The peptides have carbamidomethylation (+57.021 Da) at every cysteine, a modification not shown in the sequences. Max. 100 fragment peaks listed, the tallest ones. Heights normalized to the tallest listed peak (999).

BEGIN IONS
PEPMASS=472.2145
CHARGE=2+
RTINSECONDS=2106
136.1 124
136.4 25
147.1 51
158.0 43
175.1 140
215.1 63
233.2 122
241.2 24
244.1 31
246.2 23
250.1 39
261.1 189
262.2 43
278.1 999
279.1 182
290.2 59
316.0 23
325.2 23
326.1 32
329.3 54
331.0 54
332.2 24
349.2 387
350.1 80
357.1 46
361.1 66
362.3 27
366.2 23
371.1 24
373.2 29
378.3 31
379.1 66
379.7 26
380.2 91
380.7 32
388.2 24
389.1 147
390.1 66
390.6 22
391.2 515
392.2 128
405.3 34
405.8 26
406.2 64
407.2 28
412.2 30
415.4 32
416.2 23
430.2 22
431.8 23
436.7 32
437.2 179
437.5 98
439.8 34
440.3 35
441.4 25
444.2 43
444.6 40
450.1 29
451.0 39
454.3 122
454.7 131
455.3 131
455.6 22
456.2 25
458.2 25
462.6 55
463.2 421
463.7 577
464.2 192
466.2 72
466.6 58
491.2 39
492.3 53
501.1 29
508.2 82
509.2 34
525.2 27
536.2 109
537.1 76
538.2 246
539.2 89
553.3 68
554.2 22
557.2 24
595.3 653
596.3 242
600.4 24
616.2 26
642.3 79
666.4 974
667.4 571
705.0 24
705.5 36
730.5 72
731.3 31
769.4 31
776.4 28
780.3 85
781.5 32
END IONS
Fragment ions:
278.1	b2
666.4	y6
595.3	y5
391.2	y3
463.2	prec-H2O++
349.2	b3
538.2	y4
596.3	y5 isotope
261.1	b2-NH3
389.1	b4-NH3
175.1	y1
392.2	y3 isotope
536.2	b5-NH3
539.2	y4 isotope
780.3	y7
350.1	b3 isotope
553.3	b5
406.2	b4
290.2	y2
250.1	a2
781.5	y7 isotope
769.4	b7
373.2	y3-H2O
388.2	b4-H2O
554.2	b5 isotope
Proposed sequence: YNAGFTDR
Conf.: very high, 99%
PTMs: none
Molecular formula: C41H58N12O14
Error: -5.4 ppm
Explained intensity: 54%
Cleavages seen: 7 of 7
From protein: Cullin family profile domain-containing protein (AB1Y20_019847, A0AB34JW91)
Species: Prymnesium parvum
Residues the ladder does not order: none

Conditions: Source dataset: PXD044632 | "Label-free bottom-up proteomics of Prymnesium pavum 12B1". Organism of origin: Prymnesium parvum. Digest: trypsin. Which instrument and fragmentation? Orbitrap Fusion and CID. Expect fragment mass errors of up to 0.5 m/z.